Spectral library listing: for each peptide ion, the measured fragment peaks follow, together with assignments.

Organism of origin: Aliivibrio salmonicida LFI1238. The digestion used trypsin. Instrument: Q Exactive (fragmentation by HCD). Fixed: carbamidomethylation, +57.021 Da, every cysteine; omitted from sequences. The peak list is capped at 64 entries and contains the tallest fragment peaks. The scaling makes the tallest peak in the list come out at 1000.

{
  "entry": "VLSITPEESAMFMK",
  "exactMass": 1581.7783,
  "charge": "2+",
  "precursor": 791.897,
  "mz": [185.165, 1069.469, 213.160, 282.181, 201.123, 173.128, 300.191, 302.171, 1170.516, 356.145, 535.238, 284.160, 120.081, 383.228, 1370.632, 223.155, 147.113, 227.102, 556.262, 425.220, 129.102, 843.373, 714.331, 110.071, 397.244, 296.197, 278.153, 215.139, 199.108, 367.270, 395.265, 972.415, 365.218, 645.254, 251.150, 514.214, 569.258, 627.299, 443.177, 130.086, 585.761, 496.203, 136.076, 183.113, 183.149, 415.256, 697.399, 401.238, 761.395, 385.280, 1126.483, 1283.598, 514.323, 197.129, 496.313, 597.251, 478.303, 279.116, 155.118, 175.119, 314.207, 338.206, 211.144, 332.207],
  "ab": [1000, 996, 766, 744, 548, 514, 496, 365, 317, 317, 253, 249, 240, 223, 185, 169, 168, 167, 165, 164, 159, 158, 151, 142, 141, 138, 136, 132, 116, 114, 114, 114, 103, 101, 99, 97, 90, 90, 86, 80, 79, 75, 71, 68, 68, 65, 65, 64, 63, 61, 60, 59, 57, 55, 54, 53, 53, 53, 49, 49, 49, 48, 46, 45],
  "assignment": ["a2", "y9", "b2", "b3-18", "internal LS", "internal LS-28", "b3", "internal SIT", "y10", "internal PEE", "y9(2+)", "internal SIT-18", "Imm-F", "", "y12", "", "y1", "internal PE", "y4", "y3", "y1-18", "y7", "y6", "", "", "internal LSI-18", "y2", "internal IT", "internal TP", "", "b4-18", "y8", "", "internal PEESAM", "", "internal PEESA", "", "y5", "internal PEES", "y1-17", "y10(2+)", "", "", "internal LS-18", "", "internal LSIT", "", "", "", "", "", "y11", "b5", "internal IT-18", "b5-18", "", "", "internal MF", "", "", "internal LSI", "", "", ""]
}
Confidence: firm, 99%